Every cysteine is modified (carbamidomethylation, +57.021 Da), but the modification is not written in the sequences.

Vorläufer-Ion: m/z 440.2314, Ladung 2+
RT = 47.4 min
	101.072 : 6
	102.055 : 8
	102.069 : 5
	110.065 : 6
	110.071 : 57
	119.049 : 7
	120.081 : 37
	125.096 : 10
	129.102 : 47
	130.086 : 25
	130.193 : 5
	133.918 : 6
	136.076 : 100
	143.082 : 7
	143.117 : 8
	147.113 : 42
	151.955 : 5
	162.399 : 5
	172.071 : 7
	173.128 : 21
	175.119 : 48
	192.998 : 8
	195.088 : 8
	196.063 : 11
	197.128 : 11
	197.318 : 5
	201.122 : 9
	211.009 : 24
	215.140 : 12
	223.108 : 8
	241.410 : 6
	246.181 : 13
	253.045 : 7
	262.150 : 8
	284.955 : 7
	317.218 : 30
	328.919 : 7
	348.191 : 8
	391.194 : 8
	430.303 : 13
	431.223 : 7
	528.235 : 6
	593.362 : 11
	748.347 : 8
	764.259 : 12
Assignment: NGDYIAVK
Conf.: 99%
PTMs: none
Elemental formula: C39H62N10O13
Theoretical neutral mass: 878.4498 Da
Share of listed intensity explained: 43%
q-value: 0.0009
Protein's organism: Mus musculus
Residues whose order the peaks leave open: N1-G2
Fragment assignments: 129.102 [y1-H2O], 130.086 [y1-NH3], 136.076 [Imm-Y], 147.113 [y1], 172.071 [b2], 246.181 [y2], 317.218 [y3], 348.191 [int(YIA)], 430.303 [y4], 431.223 [precursor-H2O^2], 593.362 [y5]

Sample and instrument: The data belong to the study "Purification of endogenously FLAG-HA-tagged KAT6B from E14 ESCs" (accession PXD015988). Species: Mus musculus. The digestion used trypsin. Precursors were fragmented using HCD; instrument: Orbitrap Fusion Lumos.